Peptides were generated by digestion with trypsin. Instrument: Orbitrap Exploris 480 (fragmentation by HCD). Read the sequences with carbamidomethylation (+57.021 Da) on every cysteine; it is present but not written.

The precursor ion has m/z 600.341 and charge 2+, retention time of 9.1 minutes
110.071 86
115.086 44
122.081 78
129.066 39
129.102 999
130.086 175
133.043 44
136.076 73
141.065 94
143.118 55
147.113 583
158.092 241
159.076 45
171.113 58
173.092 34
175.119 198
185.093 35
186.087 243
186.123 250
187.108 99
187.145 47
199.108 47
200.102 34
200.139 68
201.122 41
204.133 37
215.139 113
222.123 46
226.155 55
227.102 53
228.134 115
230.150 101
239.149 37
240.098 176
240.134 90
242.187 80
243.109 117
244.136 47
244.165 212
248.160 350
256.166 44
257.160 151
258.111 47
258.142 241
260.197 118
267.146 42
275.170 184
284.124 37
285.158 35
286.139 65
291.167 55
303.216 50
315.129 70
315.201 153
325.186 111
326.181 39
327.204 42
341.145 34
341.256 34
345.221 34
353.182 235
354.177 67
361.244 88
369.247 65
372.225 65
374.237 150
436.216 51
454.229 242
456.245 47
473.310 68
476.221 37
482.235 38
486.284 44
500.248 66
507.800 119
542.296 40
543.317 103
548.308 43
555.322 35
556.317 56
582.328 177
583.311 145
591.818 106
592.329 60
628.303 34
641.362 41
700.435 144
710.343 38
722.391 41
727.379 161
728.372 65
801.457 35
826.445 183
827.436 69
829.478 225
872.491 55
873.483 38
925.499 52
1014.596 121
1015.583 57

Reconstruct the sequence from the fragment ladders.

A neutral mass of 1198.667 Da follows from the precursor at m/z 600.341 with charge 2+.

y ladder (C-terminus first), start = water + proton (19.018):
y1 147.113: +128.095 = K
y2 275.170: +128.057 = Q
y3 374.237: +99.067 = V
y4 473.310: +99.073 = V
y 700.435: +227.125 = tentatively A + R, or L/I + N, or Q + V, order unknown
y 829.478: +129.043 = E
y 1014.596: +185.118 = tentatively G + K, order unknown
Whole peptide (MH+) minus the last y ion: 185.08 = tentatively A + N, or G + Q, order unknown

b ions read from the N-terminal end; the starting point is a proton (1.007):
b2 186.087: +185.080 = tentatively A + N, or G + Q, order unknown
b3 243.109: +57.022 = G
b5 500.248: +257.139 = tentatively E + K, or R + T, order unknown
b 628.303: +128.055 = tentatively Q, or A + G, order unknown
b 727.379: +99.076 = V
b 826.445: +99.066 = V
b 925.499: +99.054 = V
Last b ion to whole peptide (MH+, less water): 256.17 = tentatively K + Q, order unknown

The complement of y 829.478 lies 128.10 from b 243.109: K

So far the sequence reads [185.080]GKE[128.055]VVVQK, with masses in place of the unread parts.

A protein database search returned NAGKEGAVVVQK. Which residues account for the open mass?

185.080 Da is NA, whose residues add up to 185.080.
128.055 Da is GA, whose residues add up to 128.059.
Its calculated mass is 1198.667 Da, and the precursor gives 1198.667.

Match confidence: confident
Peak identities: y1-H2O = 129.102 | y1-NH3 = 130.086 | y1 = 147.113 | a2 = 158.092 | b2 = 186.087 | int(GAV) = 228.134 | b3 = 243.109 | y2-H2O = 257.160 | y2-NH3 = 258.142 | y2 = 275.170 | int(VVQ) = 327.204 | b4-NH3 = 354.177 | int(AVVV) = 369.247 | y3 = 374.237 | y4 = 473.310 | b5-H2O = 482.235 | b5 = 500.248 | y10++ = 507.800 | y11++ = 543.317 | prec-NH3++ = 591.818 | b7 = 628.303 | y7 = 700.435 | b8-NH3 = 710.343 | b8 = 727.379 | b9 = 826.445 | y8 = 829.478 | b10 = 925.499 | y10 = 1014.596